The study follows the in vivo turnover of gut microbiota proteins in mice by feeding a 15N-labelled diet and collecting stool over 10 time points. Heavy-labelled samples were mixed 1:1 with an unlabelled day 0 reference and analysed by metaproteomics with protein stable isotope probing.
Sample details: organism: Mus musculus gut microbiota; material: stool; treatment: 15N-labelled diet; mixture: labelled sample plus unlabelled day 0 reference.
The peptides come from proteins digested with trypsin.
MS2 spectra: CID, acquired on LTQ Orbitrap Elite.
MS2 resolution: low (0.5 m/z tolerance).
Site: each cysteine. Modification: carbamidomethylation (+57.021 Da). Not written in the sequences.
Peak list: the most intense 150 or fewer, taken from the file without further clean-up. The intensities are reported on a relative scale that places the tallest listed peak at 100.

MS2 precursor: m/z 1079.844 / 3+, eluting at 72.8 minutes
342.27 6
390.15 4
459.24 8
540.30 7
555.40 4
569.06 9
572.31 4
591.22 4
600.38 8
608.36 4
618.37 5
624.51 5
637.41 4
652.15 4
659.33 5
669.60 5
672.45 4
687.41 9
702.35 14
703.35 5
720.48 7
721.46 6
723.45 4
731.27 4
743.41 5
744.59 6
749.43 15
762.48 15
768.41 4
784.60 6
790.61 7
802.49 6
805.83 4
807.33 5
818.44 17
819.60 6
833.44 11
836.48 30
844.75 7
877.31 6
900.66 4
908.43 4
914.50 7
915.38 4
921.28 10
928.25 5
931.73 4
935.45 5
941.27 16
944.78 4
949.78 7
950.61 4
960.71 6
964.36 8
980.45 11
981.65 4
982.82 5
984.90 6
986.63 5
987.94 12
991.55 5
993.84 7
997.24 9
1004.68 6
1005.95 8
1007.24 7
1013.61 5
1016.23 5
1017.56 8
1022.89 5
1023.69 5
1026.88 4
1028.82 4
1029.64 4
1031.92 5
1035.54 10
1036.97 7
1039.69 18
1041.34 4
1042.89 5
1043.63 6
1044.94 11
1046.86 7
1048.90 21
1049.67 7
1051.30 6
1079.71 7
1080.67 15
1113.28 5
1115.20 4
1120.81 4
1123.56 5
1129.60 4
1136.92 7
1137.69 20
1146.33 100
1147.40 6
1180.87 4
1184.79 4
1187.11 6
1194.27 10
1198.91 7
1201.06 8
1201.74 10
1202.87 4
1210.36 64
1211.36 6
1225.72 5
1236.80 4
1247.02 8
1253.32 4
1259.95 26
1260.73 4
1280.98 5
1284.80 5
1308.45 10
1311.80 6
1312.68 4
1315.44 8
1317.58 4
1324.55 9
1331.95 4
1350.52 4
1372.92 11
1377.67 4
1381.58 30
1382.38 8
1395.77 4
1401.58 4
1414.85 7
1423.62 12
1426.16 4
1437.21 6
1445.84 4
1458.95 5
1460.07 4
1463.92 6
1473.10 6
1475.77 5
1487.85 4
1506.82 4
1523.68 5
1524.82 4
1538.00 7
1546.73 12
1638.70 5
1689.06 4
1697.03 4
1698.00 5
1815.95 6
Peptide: EFAENEVKPLAEEIDEEERFPMETVEK
Confidence: 99%
Chemical formula: C141H217N33O52S; Matched intensity: 33%; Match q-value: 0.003; Precursor neutral mass: 3236.510 Da; Order not shown by the fragments: E1-F2, A3-E4, P9-E12, E13-I14, P21-K27
Labelled peaks:
- b4-H2O or y4-NH3, 459.24
- y9^2, 569.06
- b5, 591.22
- b6-H2O, 702.35
- y12^2, 762.48
- y7, 833.44
- y23^3, 921.28
- y15^2, 941.27
- y8, 980.45
- y25^3, 987.94
- y19^2, 1146.33
- b20-H2O^2, 1194.27
- y20-H2O^2, 1201.06
- y20^2, 1210.36
- y21^2, 1259.95
- y22-H2O^2, 1315.44
- y22^2, 1324.55
- b23^2 or y23^2, 1381.58
- b24-NH3^2 or b24-H2O^2, 1423.62
- y12, 1523.68
- y12 iso1, 1524.82
- y13, 1638.70